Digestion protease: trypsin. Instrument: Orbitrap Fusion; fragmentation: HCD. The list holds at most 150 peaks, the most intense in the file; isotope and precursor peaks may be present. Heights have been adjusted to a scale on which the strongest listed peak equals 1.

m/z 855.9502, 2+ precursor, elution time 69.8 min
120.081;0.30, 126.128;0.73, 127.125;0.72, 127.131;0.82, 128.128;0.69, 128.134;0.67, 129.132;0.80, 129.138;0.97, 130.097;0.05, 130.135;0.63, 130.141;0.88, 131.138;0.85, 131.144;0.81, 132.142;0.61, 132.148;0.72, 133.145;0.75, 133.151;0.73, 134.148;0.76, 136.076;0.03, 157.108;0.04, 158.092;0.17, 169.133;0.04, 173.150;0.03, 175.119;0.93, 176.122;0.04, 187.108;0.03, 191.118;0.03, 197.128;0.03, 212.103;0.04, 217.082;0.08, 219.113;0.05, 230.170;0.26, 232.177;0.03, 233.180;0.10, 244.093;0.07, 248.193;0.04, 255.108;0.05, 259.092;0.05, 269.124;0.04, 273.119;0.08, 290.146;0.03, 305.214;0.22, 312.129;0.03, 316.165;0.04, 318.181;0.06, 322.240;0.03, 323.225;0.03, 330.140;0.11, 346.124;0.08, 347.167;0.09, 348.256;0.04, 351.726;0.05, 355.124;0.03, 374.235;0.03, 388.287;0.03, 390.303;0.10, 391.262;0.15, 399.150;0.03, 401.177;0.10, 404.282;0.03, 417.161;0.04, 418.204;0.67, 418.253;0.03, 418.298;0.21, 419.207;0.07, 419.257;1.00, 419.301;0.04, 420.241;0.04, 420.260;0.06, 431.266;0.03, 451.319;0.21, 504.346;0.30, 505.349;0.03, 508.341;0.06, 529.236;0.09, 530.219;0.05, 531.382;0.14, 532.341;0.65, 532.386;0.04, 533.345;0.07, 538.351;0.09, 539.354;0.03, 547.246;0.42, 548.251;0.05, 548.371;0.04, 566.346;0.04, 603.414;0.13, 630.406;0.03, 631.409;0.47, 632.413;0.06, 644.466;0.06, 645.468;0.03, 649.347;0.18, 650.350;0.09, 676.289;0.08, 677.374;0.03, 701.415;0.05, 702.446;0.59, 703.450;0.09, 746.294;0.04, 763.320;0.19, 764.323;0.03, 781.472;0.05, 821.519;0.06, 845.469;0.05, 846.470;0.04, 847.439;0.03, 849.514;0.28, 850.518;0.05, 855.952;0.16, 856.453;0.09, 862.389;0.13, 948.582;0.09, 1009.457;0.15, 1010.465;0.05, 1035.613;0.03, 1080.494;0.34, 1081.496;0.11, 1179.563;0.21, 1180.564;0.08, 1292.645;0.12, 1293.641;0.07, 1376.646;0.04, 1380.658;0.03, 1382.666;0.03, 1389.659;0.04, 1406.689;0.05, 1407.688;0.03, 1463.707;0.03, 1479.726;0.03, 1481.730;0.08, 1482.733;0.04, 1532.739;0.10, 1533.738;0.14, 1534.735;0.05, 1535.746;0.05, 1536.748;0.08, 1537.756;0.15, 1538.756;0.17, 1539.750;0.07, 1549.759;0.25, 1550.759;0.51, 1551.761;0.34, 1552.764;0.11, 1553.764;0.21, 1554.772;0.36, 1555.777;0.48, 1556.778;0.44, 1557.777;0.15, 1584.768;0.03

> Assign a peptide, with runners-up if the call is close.
[TMTpro]-NLVAFVSEEAGDR (confidence 99%)

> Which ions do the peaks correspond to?
175.119 is y1 | 290.146 is y2 | 347.167 is y3 | 418.204 is y4 | 547.246 is y5 | 676.289 is y6 | 763.320 is y7 | 862.389 is y8 | 1009.457 is y9 | 1080.494 is y10 | 1179.563 is y11 | 1292.645 is y12 | 419.257 is b1 | 532.341 is b2 | 631.409 is b3 | 702.446 is b4 | 849.514 is b5 | 948.582 is b6 | 1035.613 is b7 | 157.108 is y1-H2O | 158.092 is y1-NH3 | 273.119 is y2-NH3 | 330.140 is y3-NH3 | 401.177 is y4-NH3 | 529.236 is y5-H2O | 530.219 is y5-NH3 | 746.294 is y7-NH3 | 391.262 is a1 | 504.346 is a2 | 603.414 is a3 | 821.519 is a5 | 847.439 is p-NH3++ | 855.952 is p++ | 187.108 is internal VS | 191.118 is internal AF-CO | 217.082 is internal SE | 219.113 is internal AF | 244.093 is internal AGD | 259.092 is internal EE | 318.181 is internal VAF | 346.124 is internal SEE | 417.161 is internal SEEA | 431.266 is internal LVAF | 120.081 is imm. F | 305.214 is whole tag | 126.128 is reporter ion | 127.125 is reporter ion | 127.131 is reporter ion | 128.128 is reporter ion | 128.134 is reporter ion | 129.132 is reporter ion | 129.138 is reporter ion | 130.135 is reporter ion | 130.141 is reporter ion | 131.138 is reporter ion | 131.144 is reporter ion | 132.142 is reporter ion | 132.148 is reporter ion | 133.145 is reporter ion | 133.151 is reporter ion | 134.148 is reporter ion | 176.122 is y1 isotope | 419.207 is y4 isotope | 420.260 is b1 isotope | 505.349 is a2 isotope | 533.345 is b2 isotope | 548.251 is y5 isotope | 632.413 is b3 isotope | 703.450 is b4 isotope | 764.323 is y7 isotope | 850.518 is b5 isotope | 856.453 is p++ isotope | 1010.465 is y9 isotope | 1081.496 is y10 isotope | 1180.564 is y11 isotope | 1293.641 is y12 isotope

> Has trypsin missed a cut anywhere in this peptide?
Missed sites: 0.

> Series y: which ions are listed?
y1, y2, y3, y4, y5, y6, y7, y8, y9, y10, y11 and y12.

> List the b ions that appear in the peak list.
b1, b2, b3, b4, b5, b6 and b7.